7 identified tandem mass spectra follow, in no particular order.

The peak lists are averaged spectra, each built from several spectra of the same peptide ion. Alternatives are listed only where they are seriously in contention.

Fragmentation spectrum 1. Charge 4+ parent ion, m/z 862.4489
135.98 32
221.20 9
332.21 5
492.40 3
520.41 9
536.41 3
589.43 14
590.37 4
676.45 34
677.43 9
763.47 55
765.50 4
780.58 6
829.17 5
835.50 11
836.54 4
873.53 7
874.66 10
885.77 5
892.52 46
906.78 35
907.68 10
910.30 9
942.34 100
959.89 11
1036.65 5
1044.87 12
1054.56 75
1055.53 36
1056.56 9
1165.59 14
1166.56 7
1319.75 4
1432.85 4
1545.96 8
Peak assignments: 492.40 -> a5+ | 520.41 -> b5+ | 589.43 -> y5+ | 590.37 -> y5+ isotope | 676.45 -> y6+ | 677.43 -> y6+ isotope | 763.47 -> y7+ | 780.58 -> b7+ | 873.53 -> y9-H2O+ | 906.78 -> b17++ | 942.34 -> b18++ | 1036.65 -> y10-H2O+ | 1054.56 -> y10+ | 1055.53 -> y10+ isotope | 1165.59 -> y11-NH3+ | 1166.56 -> y11-NH3+ isotope | 1319.75 -> b13+ | 1432.85 -> b14+ | 1545.96 -> b15+
Potential peptides:
- ILGVHIM[Oxidation]APNAGEIIHEAVVALQYGASSEDVAR 90%

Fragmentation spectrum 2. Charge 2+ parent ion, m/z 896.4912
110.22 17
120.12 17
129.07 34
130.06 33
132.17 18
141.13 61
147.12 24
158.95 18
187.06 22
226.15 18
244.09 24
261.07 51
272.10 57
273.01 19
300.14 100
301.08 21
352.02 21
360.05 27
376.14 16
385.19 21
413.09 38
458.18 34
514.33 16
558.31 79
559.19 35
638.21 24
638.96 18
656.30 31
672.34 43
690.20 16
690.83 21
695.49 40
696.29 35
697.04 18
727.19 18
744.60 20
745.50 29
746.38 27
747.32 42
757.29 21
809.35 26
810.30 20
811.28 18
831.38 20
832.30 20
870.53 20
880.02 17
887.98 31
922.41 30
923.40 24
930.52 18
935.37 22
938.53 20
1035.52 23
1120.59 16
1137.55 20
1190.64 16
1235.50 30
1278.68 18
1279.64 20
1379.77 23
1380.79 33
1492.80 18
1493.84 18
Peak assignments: 129.07 -> y1-H2O+ | 147.12 -> y1+ | 158.95 -> imm W | 244.09 -> y2-NH3+ | 261.07 -> y2+ | 272.10 -> a2+ | 300.14 -> b2+ | 360.05 -> y3+ | 385.19 -> a3+ | 413.09 -> b3+ | 514.33 -> b4+ | 558.31 -> y5+ | 559.19 -> y5+ isotope | 672.34 -> y6+ | 690.83 -> y12++ | 747.32 -> y13++ | 757.29 -> b6+ | 809.35 -> y7+ | 870.53 -> b7+ | 922.41 -> y8+ | 1035.52 -> y9+ | 1120.59 -> b9+ | 1278.68 -> y11+ | 1379.77 -> y12+ | 1492.80 -> y13+ | 1493.84 -> y13+ isotope
Potential peptides:
- IWLTNEIIHNPTVNK 99%

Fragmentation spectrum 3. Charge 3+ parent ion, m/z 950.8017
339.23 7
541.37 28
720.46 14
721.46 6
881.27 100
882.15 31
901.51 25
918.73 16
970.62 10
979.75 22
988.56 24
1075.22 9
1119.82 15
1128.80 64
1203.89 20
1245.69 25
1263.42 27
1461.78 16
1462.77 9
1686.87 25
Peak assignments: 541.37 -> y4+ | 901.51 -> y7+ | 970.62 -> y18-H2O++ or y8-H2O+ | 979.75 -> y18++ | 988.56 -> y8+ | 1119.82 -> y22-H2O++ | 1128.80 -> y22++ | 1203.89 -> y24-H2O++ | 1245.69 -> y11+ | 1263.42 -> y25++ | 1461.78 -> y13+ | 1462.77 -> y13+ isotope | 1686.87 -> y15+
Potential peptides:
- IVITPAGPSGPSSPQSEAGESNVFHQEK 90%

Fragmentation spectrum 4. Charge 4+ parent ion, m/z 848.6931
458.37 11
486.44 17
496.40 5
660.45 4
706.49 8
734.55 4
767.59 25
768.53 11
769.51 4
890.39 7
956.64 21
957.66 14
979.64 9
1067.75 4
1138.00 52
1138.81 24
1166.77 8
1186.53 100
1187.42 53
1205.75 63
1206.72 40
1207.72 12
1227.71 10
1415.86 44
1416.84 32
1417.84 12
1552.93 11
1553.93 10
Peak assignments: 458.37 -> a4+ | 486.44 -> b4+ | 767.59 -> y7+ | 768.53 -> y7+ isotope | 890.39 -> y16++ | 979.64 -> y9+ | 1138.00 -> y21++ | 1186.53 -> y22++ | 1205.75 -> y11+ | 1206.72 -> y11+ isotope | 1415.86 -> y13+ | 1416.84 -> y13+ isotope | 1552.93 -> y14+ | 1553.93 -> y14+ isotope
Potential peptides:
- ISWVVFC[Carbamidomethyl]EPPPDSVLLHPLPELVTEGHPAR 90%

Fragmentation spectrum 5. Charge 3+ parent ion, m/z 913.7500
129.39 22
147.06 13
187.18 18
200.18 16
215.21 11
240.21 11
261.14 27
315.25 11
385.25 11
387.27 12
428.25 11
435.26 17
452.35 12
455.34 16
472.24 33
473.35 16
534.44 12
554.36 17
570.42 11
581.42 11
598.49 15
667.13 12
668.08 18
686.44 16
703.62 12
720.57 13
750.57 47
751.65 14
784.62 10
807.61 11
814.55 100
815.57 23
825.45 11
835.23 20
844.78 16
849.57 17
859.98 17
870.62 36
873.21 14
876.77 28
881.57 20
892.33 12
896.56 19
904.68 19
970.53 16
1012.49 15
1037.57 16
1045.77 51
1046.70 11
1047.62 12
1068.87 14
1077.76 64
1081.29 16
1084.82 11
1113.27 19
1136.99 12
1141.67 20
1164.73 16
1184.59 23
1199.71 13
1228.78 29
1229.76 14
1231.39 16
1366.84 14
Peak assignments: 187.18 -> a2+ | 215.21 -> b2+ | 387.27 -> b4+ | 435.26 -> y3+ | 534.44 -> y4+ | 686.44 -> y17+++ | 784.62 -> y13++ | 849.57 -> y7+ | 970.53 -> b10+ | 1037.57 -> y9+ | 1077.76 -> y18++ | 1113.27 -> y19++ | 1184.59 -> y10+
Potential peptides:
- ITGDQAPGETW[Oxidation]HM[Oxidation]VFSTEGEVPYR 99%

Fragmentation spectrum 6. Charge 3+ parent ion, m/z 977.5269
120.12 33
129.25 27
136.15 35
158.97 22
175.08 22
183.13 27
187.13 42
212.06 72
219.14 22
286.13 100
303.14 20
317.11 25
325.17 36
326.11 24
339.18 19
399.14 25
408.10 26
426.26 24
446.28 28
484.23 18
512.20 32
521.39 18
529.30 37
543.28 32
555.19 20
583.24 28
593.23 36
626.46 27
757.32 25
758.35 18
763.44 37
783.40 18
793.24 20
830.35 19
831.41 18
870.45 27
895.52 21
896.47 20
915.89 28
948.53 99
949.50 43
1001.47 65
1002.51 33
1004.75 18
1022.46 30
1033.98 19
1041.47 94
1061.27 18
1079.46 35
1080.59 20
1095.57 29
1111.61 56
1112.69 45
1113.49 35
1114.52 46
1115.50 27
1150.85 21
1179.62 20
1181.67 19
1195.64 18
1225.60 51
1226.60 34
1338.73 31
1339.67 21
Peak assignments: 120.12 -> imm F | 136.15 -> imm Y | 187.13 -> b2+ | 286.13 -> b3+ | 317.11 -> y3+ | 399.14 -> b4+ | 446.28 -> y4+ | 593.23 -> y5+ | 763.44 -> y7+ | 783.40 -> y15++ | 948.53 -> y9+ | 949.50 -> y9+ isotope | 1111.61 -> y10+ | 1112.69 -> y10+ isotope | 1181.67 -> b12+ | 1225.60 -> y11+ | 1226.60 -> y11+ isotope | 1338.73 -> y12+ | 1339.67 -> y12+ isotope
Potential peptides:
- GEVLPFGPIALSPSAGVLNYGQGLFEGLK 90%

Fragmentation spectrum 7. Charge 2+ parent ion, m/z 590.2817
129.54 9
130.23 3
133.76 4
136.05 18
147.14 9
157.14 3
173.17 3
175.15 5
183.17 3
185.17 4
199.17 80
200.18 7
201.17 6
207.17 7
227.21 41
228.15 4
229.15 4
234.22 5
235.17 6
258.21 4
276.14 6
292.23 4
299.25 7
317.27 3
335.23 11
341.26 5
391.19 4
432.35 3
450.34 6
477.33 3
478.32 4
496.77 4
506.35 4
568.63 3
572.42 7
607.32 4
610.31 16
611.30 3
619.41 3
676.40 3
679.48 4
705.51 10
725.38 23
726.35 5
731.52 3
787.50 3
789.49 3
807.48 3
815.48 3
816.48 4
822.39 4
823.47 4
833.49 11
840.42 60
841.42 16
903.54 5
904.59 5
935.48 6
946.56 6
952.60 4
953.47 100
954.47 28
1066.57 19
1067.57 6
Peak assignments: 130.23 -> y1-NH3+ | 147.14 -> y1+ | 199.17 -> a2+ | 227.21 -> b2+ | 234.22 -> y2+ | 317.27 -> y3-H2O+ | 335.23 -> y3+ | 432.35 -> y4-H2O+ | 450.34 -> y4+ | 477.33 -> y8++ | 610.31 -> y5+ | 611.30 -> y5+ isotope | 725.38 -> y6+ | 726.35 -> y6+ isotope | 822.39 -> y7-H2O+ | 840.42 -> y7+ | 841.42 -> y7+ isotope | 935.48 -> y8-H2O+ | 946.56 -> b8+ | 953.47 -> y8+ | 954.47 -> y8+ isotope | 1066.57 -> y9+ | 1067.57 -> y9+ isotope
Potential peptides:
- ILIDDC[Carbamidomethyl]DTSK 99%

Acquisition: The sample material stems from Zea mays. MS/MS fragmentation: HCD. Low-resolution MS/MS; allow 0.5 m/z on fragment masses.